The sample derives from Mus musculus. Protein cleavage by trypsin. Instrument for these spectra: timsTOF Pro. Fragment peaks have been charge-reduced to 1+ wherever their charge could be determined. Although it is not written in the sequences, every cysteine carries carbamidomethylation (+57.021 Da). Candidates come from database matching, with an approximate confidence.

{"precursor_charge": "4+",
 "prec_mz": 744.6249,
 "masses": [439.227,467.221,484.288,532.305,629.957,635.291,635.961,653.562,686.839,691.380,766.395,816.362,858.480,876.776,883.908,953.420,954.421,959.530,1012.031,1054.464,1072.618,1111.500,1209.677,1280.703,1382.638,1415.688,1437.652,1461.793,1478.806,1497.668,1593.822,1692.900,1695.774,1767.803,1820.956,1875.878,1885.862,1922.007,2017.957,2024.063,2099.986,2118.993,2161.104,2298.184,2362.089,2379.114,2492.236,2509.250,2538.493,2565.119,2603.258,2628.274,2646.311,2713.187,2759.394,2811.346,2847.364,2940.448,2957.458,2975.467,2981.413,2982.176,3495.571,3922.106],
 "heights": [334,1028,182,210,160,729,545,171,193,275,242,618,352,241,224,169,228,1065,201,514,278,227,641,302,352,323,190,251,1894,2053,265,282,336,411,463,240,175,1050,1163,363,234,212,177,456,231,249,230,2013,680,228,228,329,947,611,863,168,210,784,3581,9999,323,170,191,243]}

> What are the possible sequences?
1) SELHPDHHTTQVDPTAHLTFNLHLSK 99%

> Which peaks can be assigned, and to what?
2975.467 prec | 1497.668 b13 | 2509.250 y22 | 1478.806 y13 | 959.530 y8 | 1922.007 y17 | 467.221 b4 | 2646.311 y23 | 2759.394 y24 | 635.291 b17 3+ | 1209.677 y10 | 816.362 b7 | 1054.464 b9 | 1820.956 y16 | 1382.638 b12 | 858.480 y7 | 1695.774 b15 | 439.227 a4 | 2628.274 y23-H2O | 1280.703 y11 | 1692.900 y15 | 1072.618 y9 | 691.380 y12 2+ | 1593.822 y14 | 1461.793 y13-NH3 | 2379.114 b21 | 766.395 y20 3+ | 2099.986 b19-H2O | 2362.089 b21-NH3 | 883.908 b16 2+ | 1012.031 y18 2+ | 484.288 y4 | 1885.862 b17-H2O | 953.420 b8 | 2811.346 b25-H2O

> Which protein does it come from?
Elongator complex protein 5 (Elp5, Q99L85), residues 219 to 244.